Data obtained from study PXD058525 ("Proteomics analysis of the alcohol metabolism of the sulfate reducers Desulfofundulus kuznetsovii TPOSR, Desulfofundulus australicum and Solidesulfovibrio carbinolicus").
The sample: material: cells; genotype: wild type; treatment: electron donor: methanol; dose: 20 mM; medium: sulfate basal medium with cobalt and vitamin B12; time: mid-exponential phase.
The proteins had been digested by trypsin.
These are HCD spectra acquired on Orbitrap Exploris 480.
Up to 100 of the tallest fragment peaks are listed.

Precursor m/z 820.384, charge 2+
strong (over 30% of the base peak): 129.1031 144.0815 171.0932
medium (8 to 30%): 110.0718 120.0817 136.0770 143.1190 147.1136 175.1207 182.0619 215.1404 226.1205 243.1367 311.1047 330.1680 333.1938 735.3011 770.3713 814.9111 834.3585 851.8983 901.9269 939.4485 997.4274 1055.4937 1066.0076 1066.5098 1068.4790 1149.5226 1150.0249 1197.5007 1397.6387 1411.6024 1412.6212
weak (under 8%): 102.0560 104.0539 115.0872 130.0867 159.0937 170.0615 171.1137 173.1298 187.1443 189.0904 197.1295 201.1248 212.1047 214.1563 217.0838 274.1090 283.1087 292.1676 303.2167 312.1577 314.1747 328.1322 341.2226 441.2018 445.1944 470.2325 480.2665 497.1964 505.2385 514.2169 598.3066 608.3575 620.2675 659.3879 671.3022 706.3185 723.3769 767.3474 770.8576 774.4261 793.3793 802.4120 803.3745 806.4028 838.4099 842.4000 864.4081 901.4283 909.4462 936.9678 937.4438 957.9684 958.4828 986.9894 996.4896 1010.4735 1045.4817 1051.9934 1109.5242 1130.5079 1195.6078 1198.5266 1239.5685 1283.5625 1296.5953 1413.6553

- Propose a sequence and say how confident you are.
  LESLEAYVDDSGEGR
Posterior probability: 0.99

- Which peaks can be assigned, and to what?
  102.0560 = imm E; 136.0770 = imm Y; 175.1207 = y1; 215.1404 = a2; 243.1367 = b2; 312.1577 = b3-H2O; 330.1680 = b3; 505.2385 = y5; 620.2675 = y6; 735.3011 = y7; 806.4028 = b7; 834.3585 = y8; 997.4274 = y9; 1068.4790 = y10; 1197.5007 = y11; 1397.6387 = y13

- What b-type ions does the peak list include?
  b2, b3 and b7.

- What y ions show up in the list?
  y1, y5, y6, y7, y8, y9, y10, y11 and y13.